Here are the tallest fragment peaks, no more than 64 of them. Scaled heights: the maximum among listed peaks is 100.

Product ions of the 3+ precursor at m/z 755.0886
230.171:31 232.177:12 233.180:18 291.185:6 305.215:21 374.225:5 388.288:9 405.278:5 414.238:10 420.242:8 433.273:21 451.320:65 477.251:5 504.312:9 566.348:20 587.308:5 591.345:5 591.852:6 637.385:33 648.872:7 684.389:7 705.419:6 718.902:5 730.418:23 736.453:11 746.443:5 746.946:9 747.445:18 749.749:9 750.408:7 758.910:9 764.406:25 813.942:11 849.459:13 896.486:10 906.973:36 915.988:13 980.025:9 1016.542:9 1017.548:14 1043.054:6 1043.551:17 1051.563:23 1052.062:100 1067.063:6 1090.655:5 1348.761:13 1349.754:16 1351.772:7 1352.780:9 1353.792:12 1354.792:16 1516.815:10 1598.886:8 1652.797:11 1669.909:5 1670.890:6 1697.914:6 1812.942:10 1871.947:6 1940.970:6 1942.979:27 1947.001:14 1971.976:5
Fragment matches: [(451.32, "y1 +K(tmtpro)"), (566.35, "y2 +D"), (637.39, "y3 +A"), (736.45, "y4 +V"), (896.49, "y5 +C(cam)"), (1516.82, "y11"), (758.91, "y11++"), (915.99, "y14++ +ASR"), (433.27, "b1 +(tmtpro)-Q"), (504.31, "b2 +A"), (591.35, "b3 +S"), (747.45, "b4 +R"), (374.23, "b4++"), (591.85, "b8++"), (648.87, "b9++ +N"), (684.39, "b10++ +A"), (764.41, "b11++ +C(cam)"), (813.94, "b12++ +V"), (1697.91, "b13 +A"), (849.46, "b13++"), (1812.94, "b14 +D"), (906.97, "b14++"), (730.42, "b4-NH3"), (414.24, "b5-NH3++"), (1349.75, "b10-H2O"), (405.28, "a1"), (1669.91, "a13"), (305.22, "tag ion")]
Candidates: {"(tmtpro)-QASRPPIQNAC(cam)VADK(tmtpro)": "99%"}
PTMs: a TMTpro tag on the N-terminus, carbamidomethylation on C11 and a TMTpro tag on K15; Calculated monoisotopic mass: 2262.2400 Da; Precursor error: +1.8 ppm; Intensity explained: 48%; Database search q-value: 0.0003; Protein: Ribosomal RNA processing protein 36 homolog (RRP36, Q96EU6); Neutral mass: 2262.244 Da; Residues whose order the peaks leave open: P5-Q8

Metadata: Organism of origin: Homo sapiens. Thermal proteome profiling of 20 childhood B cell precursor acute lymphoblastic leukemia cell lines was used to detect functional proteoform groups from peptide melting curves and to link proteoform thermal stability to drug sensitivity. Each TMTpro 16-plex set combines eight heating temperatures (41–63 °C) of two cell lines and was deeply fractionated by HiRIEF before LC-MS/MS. Sample conditions: material: cells; health: childhood B cell precursor acute lymphoblastic leukemia; extract: soluble protein after heat treatment; fraction: 57. For digestion, trypsin was used. Instrument used: Q Exactive HF. Fragmentation used: HCD.